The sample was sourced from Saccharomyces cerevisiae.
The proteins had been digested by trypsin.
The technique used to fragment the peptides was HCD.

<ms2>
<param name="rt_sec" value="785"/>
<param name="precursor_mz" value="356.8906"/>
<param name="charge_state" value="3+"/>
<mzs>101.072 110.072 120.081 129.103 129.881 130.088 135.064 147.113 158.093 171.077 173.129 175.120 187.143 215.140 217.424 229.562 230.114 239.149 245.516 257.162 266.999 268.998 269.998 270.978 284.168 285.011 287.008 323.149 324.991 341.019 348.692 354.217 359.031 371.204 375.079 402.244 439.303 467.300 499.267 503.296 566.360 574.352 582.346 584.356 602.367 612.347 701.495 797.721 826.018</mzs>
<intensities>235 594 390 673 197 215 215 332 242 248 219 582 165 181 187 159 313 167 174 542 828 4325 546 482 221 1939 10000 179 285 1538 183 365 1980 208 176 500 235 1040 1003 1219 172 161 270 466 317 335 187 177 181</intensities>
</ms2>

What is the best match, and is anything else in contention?
KGAPLVTQVR [0.99]

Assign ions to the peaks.
- 101.07: Imm-Q
- 120.08: b3-H2O++
- 158.09: y1-NH3
- 175.12: y1
- 239.15: b3-H2O
- 257.16: b3
- 354.22: b4
- 402.24: y3
- 439.30: a5
- 467.30: b5
- 503.30: y4
- 566.36: b6
- 584.36: y5-H2O
- 602.37: y5

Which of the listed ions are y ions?
y1, y3, y4 and y5.

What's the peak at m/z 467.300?
The ion observed at m/z 467.300 is b5. It represents the first 5 residues (KGAPL), charge 1+.

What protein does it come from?
Large ribosomal subunit protein bL33m (MRPL39, P36533), residues 29 to 38.

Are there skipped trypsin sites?
It contains 1, located after K1.